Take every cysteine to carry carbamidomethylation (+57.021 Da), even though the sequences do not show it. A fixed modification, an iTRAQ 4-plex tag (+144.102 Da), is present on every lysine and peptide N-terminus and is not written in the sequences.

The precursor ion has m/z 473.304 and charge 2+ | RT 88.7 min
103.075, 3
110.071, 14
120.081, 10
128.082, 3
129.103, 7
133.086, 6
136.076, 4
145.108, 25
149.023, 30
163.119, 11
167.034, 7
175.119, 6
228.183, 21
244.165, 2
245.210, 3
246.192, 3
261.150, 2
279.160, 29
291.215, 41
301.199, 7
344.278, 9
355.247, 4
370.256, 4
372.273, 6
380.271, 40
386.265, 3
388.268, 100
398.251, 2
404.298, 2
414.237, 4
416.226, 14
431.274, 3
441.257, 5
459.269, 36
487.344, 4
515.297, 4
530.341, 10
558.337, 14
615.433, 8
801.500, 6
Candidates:
#1 GSLGVPK (0.90)
Formula: C37[13C]6H76N10[15N]2O11
Calculated monoisotopic mass: 944.5899 Da
Organism: Homo sapiens
Neutral mass: 944.593 Da
Residues the ladder does not order: G1-G4
Assigned peaks: 388.27 (y(2)), 291.22 (y(1)), 459.27 (b(4)), 558.34 (b(5)), 530.34 (a(5)), 441.26 (b(4)-H2O), 370.26 (y(2)-H2O), 431.27 (a(4))

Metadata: Source organism: Homo sapiens. iTRAQ 4-plex labelled peptides from HCT116 clones, SCX fractionation, reversed-phase LC-MS/MS on LTQ Orbitrap Velos with HCD (and CID) fragmentation. Experimental condition: strain: HCT116; material: cells; health: colorectal cancer; itraq mix: metastatic clone (116, 117) vs non-metastatic parent clone (114, 115). The protein sample was treated with trypsin for digestion. Acquisition was done on LTQ Orbitrap Velos.